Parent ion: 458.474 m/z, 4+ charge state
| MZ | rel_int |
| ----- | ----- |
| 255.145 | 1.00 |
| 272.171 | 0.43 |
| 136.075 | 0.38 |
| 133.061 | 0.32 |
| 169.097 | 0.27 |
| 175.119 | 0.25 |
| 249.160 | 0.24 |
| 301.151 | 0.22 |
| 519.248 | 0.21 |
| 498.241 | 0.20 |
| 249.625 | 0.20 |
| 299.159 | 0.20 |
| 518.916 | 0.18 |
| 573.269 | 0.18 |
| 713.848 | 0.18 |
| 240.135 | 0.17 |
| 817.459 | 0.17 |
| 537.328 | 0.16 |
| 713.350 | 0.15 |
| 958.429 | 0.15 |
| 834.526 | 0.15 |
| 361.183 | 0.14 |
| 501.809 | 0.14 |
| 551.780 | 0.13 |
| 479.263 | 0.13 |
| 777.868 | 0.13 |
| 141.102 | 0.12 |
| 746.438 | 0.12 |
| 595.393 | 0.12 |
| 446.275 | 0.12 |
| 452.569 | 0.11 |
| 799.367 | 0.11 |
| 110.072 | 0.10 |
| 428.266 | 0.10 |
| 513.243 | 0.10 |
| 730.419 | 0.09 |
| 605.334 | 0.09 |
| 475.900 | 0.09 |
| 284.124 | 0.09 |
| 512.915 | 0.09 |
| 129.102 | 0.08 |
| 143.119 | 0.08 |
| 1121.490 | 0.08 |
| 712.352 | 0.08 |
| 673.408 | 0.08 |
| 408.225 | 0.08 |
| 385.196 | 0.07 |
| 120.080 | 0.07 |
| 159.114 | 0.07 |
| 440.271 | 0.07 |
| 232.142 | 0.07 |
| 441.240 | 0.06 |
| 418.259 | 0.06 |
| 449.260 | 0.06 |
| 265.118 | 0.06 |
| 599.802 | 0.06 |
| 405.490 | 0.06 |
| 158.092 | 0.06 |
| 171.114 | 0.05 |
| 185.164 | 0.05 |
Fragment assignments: 110.072 = H immonium, 136.075 = Y immonium, 158.092 = y1-NH3, 175.119 = y1, 232.142 = y2, 249.160 = a2, 249.625 = y4(2+), 299.159 = y5(2+), 361.183 = y3, 475.900 = y13(3+), 498.241 = y4, 518.916 = y14(3+), 519.248 = y14(3+) isotope, 573.269 = y15(3+), 713.350 = y13(2+), 713.848 = y13(2+) isotope, 777.868 = y14(2+), 799.367 = y7
Suggested sequence: LYEGNREVASDVHEGR
Reliability: 99%
Modifications: none
Theoretical neutral mass: 1829.8656 Da
Matched intensity: 35%
Backbone bonds with an ion: 9 of 15
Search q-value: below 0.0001
Protein: Alpha-N-acetylglucosaminidase (Amuc_1220, B2URG0)
Species: Akkermansia muciniphila
Observed mass: 1829.867 Da
Stretches of unproven order: G4-A9, S10-D11

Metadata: Organism(s): Akkermansia muciniphila ATCC BAA-835. Conditions of this sample: strain: MucT (ATCC BAA-835); material: cells; medium: basal medium; treatment: vehicle control; time: 12 h. Digestion: trypsin. How were the spectra acquired? On Orbitrap Exploris 480, using HCD.